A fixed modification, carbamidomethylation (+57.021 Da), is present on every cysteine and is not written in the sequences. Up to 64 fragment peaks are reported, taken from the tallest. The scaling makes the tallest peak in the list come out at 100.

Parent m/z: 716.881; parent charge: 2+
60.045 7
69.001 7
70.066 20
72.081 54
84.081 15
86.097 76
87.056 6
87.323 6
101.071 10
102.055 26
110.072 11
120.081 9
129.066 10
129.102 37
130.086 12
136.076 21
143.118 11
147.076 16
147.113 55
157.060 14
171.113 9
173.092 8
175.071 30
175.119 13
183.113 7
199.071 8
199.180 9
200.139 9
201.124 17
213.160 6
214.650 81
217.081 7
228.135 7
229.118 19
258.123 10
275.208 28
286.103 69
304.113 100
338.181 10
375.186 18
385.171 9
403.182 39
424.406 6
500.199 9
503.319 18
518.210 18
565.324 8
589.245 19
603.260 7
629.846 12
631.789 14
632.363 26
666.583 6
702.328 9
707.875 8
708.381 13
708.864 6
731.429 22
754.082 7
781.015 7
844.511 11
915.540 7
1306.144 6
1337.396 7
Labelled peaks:
  60.045 a1
  72.081 immonium V
  84.081 immonium K-NH3
  86.097 immonium L/I
  102.055 immonium E
  129.102 y1-H2O
  130.086 y1-NH3
  147.076 a2
  147.113 y1
  157.060 b2-H2O
  175.071 b2
  199.071 internal SE-H2O
  201.124 internal EV-CO
  213.160 internal LV
  217.081 internal SE
  229.118 internal EV
  275.208 y2
  286.103 b3-H2O
  304.113 b3
  375.186 a4
  385.171 b4-H2O
  403.182 b4
  500.199 b5-H2O
  503.319 y4
  518.210 b5
  565.324 y10++
  589.245 b6
  629.846 y11++
  632.363 y5
  702.328 b7
  707.875 p-H2O++
  708.381 p-H2O++ iso1
  731.429 y6
  844.511 y7
Putative IDs:
1. SSEVDALVEEVKK, very high, 99%
PTMs: none | Formula: C61H105N15O24 | Monoisotopic mass: 1431.7457 Da | Matched intensity: 71% | Backbone bonds with an ion: 10 of 12 | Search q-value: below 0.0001 | Protein: Cytoplasmic protein (CNAG_05657, J9VXU1) | Protein positions: 70-82

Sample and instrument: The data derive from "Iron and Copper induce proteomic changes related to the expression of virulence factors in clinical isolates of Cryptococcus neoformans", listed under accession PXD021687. Derived from Cryptococcus neoformans VNI. Sample conditions: strain: clinical isolate 2807 (VNI); material: cytoplasmic protein extract of yeast cells; medium: minimal medium. enzyme=trypsin. MS used: Q Exactive HF.